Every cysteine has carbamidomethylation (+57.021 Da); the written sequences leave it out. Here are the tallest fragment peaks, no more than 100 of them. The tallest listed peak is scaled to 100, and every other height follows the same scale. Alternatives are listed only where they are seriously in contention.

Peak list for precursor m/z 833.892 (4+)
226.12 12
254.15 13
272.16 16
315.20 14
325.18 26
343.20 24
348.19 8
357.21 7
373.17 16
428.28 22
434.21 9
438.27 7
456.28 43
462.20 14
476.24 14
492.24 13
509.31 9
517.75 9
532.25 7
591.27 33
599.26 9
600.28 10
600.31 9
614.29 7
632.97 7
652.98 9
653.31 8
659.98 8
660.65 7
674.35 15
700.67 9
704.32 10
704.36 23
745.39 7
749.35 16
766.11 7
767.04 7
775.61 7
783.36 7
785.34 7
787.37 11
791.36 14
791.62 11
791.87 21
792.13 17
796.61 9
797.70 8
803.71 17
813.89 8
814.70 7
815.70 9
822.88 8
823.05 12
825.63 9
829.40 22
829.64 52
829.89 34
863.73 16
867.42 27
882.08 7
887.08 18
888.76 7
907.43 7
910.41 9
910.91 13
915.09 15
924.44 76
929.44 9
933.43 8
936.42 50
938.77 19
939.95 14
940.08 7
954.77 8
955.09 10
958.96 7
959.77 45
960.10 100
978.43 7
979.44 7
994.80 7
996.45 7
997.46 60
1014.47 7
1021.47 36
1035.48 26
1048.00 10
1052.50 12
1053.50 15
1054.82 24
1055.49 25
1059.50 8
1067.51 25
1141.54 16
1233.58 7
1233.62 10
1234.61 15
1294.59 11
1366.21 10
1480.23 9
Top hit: VATAIAM(ox)AFDNAALHGTNAPSAFQGYLDQSNK with a sodium ion in place of a proton (+21.982 Da); the site is not settled 0.40
Identified fragments: b3-18 at 254.15, b3 at 272.16, a4 at 315.20, b4-18 at 325.18, b4 at 343.20, y3 at 348.19, a5 at 428.28, y7^2 at 434.21, b5-18 at 438.27, b5 at 456.28, y4 at 476.24, b6-18 at 509.31, y9-18^2 at 517.75, y5 at 591.27, y10^2 at 600.28, b7 at 674.35, y6 at 704.36, b8 at 745.39, precursor-18^4 at 829.40, precursor-17^4 at 829.64, precursor-17^4 13C at 829.89, y7 at 867.42, y25^3 at 887.08, y8-17 at 907.43, y8 at 924.44, b19^2 at 939.95, y27^3 at 959.77, y27^3 13C at 960.10, y28^3 at 997.46, y9-17 at 1035.48, y9 at 1052.50, y9 13C at 1053.50, y30^3 at 1054.82, b22^2 at 1067.51, b25^2 at 1233.58, y24^2 at 1294.59

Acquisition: Sample organism: Mycobacterium phage Bxb1. Recorded for this sample: material: purified phage particles; extract: SDS lysate, S-trap tryptic digest. Proteins were subjected to digestion with trypsin. For these measurements the instrument was timsTOF Pro 2.